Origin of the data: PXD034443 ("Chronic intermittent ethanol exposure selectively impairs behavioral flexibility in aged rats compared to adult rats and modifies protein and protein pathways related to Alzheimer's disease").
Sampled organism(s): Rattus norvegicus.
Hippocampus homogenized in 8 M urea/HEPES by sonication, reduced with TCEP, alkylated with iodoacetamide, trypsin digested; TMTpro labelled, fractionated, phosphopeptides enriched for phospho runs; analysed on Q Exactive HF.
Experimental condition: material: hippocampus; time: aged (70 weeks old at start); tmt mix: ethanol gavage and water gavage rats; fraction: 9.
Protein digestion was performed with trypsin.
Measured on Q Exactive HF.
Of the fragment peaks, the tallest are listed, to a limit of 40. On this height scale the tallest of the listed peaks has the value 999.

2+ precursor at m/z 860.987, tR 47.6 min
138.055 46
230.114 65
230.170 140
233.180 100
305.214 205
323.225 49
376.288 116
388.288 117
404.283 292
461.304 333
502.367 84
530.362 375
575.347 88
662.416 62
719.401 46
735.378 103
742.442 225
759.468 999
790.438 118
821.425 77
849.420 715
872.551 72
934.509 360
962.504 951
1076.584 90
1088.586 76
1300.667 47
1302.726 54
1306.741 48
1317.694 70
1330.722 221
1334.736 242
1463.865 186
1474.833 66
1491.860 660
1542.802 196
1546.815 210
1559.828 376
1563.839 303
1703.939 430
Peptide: [TMTpro]-VGNC[Carbamidomethyl]NIPK[TMTpro]PN - 0.99
Formula: C62[13C]14H127N17[15N]4O21S
Explained intensity: 68%
Cleavages seen: 8 of 9
Observed mass: 1719.959 Da
Termini: one end was not made by the enzyme
Peaks accounted for: 230.114 y_2 | 305.214 whole tag | 376.288 a_1 | 404.283 b_1 | 461.304 b_2 | 502.367 internal PK[TMTpro]-CO | 530.362 internal PK[TMTpro] | 575.347 b_3 | 662.416 y_3 | 735.378 b_4 | 742.442 y_4-NH3 | 759.468 y_4 | 821.425 a_5 | 849.420 b_5 | 872.551 y_5 | 934.509 a_6 | 962.504 b_6 | 1300.667 y_9-NH3 | 1317.694 y_9 | 1463.865 a_8 | 1474.833 b_8-NH3 | 1491.860 b_8